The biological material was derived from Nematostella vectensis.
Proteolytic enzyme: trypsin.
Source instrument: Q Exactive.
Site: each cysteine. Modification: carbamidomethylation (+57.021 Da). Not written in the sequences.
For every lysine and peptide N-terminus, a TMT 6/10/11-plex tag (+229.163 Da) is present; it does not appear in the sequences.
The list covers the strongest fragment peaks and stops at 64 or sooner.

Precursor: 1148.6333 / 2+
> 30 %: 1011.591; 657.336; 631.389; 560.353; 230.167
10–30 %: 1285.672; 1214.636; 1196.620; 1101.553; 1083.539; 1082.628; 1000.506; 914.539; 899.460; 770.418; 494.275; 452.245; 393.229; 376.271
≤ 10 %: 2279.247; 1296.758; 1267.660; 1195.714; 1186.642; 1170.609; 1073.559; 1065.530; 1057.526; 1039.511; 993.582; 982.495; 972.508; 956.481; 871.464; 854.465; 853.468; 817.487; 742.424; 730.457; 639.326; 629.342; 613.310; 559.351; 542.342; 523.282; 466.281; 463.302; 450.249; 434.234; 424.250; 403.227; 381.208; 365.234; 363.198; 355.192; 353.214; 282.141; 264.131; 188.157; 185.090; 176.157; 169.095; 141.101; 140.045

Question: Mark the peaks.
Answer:
376.271: y1 +K
463.302: y2 +S
560.353: y3 +P
631.389: y4 +A
730.457: y5 +V
817.487: y6 +S
914.539: y7 +P
1011.591: y8 +P
1082.628: y9 +A
1195.714: y10 +I
1296.758: y11 +T
393.229: b1 +Y
494.275: b2 +T
657.336: b3 +Y
770.418: b4 +I
899.460: b5 +E
1000.506: b6 +T
1101.553: b7 +T
1214.636: b8 +I
1285.672: b9 +A
542.342: y3-H2O
993.582: y8-H2O
639.326: b3-H2O
982.495: b6-H2O
1083.539: b7-H2O
1196.620: b8-H2O
1267.660: b9-H2O
365.234: a1
466.281: a2
629.342: a3
742.424: a4
871.464: a5
972.508: a6
1073.559: a7
1186.642: a8
141.101: int(AP-CO)
169.095: int(AP)
185.090: int(PS)
264.131: int(PPS-H2O)
282.141: int(PPS)
355.192: int(PSVA)
381.208: int(PPSV)
452.245: int(PPSVA)
230.167: intact tag

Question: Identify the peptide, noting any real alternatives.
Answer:
1. YTYIETTIAPPSVAPSK - 90%

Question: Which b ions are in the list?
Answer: b1, b2, b3, b4, b5, b6, b7, b8 and b9.

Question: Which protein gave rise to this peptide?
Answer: Cadherin 1 (A0A4Y6A8A5), residues 4221 to 4237 (other genes whose proteins hold it: 1).

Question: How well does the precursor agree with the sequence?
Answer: From the calculated m/z, 1148.6457, an error of -10.8 ppm follows.

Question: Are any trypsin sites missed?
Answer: None.